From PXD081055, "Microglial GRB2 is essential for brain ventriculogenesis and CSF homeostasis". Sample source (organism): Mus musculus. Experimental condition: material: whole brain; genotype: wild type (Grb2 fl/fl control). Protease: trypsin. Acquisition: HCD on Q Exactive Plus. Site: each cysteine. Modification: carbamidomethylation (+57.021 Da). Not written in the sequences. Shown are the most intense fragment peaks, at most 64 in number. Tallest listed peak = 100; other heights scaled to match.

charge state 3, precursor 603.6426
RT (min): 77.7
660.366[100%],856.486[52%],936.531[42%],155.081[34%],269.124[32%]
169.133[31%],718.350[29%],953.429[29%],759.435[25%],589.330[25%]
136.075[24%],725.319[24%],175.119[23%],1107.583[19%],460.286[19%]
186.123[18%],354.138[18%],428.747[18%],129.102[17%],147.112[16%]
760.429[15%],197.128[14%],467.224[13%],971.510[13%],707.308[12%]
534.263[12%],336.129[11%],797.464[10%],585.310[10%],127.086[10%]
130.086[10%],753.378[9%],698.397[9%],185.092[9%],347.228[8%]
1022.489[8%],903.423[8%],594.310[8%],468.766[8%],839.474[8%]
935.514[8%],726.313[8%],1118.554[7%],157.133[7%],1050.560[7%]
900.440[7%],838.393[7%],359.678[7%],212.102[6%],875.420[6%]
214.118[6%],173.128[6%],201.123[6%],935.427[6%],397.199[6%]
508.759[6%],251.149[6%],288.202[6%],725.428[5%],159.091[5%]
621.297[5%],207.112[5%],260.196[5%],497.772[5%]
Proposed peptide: ESHLSNGLDPVAETAIR (prob. 99%)
Elemental formula: C76H125N23O28 | Calculated mass: 1807.9064 Da | Mass error: -0.3 ppm | Cleavages seen: 11 of 16 | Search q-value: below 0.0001 | Measured neutral mass: 1807.906 Da | Stretches of unproven order: E1-H3, S5-G7, T14-A15
Annotation:
660.366[100%] "y6",856.486[52%] "y8",936.531[42%] "?",155.081[34%] "?",269.124[32%] "?"
169.133[31%] "int(PV-CO)",718.350[29%] "?",953.429[29%] "b9",759.435[25%] "y7",589.330[25%] "y5"
136.075[24%] "?",725.319[24%] "b7",175.119[23%] "y1",1107.583[19%] "?",460.286[19%] "y4"
186.123[18%] "?",354.138[18%] "b3",428.747[18%] "y8^2",129.102[17%] "?",147.112[16%] "?"
760.429[15%] "?",197.128[14%] "int(PV)",467.224[13%] "b4",971.510[13%] "y9",707.308[12%] "b7-H2O"
534.263[12%] "?",336.129[11%] "b3-H2O",797.464[10%] "?",585.310[10%] "?",127.086[10%] "?"
130.086[10%] "?",753.378[9%] "?",698.397[9%] "?",185.092[9%] "?",347.228[8%] "?"
1022.489[8%] "?",903.423[8%] "?",594.310[8%] "?",468.766[8%] "?",839.474[8%] "?"
935.514[8%] "?",726.313[8%] "?",1118.554[7%] "?",157.133[7%] "?",1050.560[7%] "?"
900.440[7%] "?",838.393[7%] "?",359.678[7%] "?",212.102[6%] "?",875.420[6%] "?"
214.118[6%] "?",173.128[6%] "int(LS-CO)",201.123[6%] "int(LS)",935.427[6%] "b9-H2O",397.199[6%] "?"
508.759[6%] "?",251.149[6%] "int(HL)",288.202[6%] "y2",725.428[5%] "?",159.091[5%] "?"
621.297[5%] "?",207.112[5%] "?",260.196[5%] "?",497.772[5%] "?"
Probably mixed in: NVLGHMQQGGAPSPFDR, charge 3, m/z 604.29; its peaks: 214.118 -> b2, 534.263 -> y4, 621.297 -> y5, 718.350 -> y6, 903.423 -> y9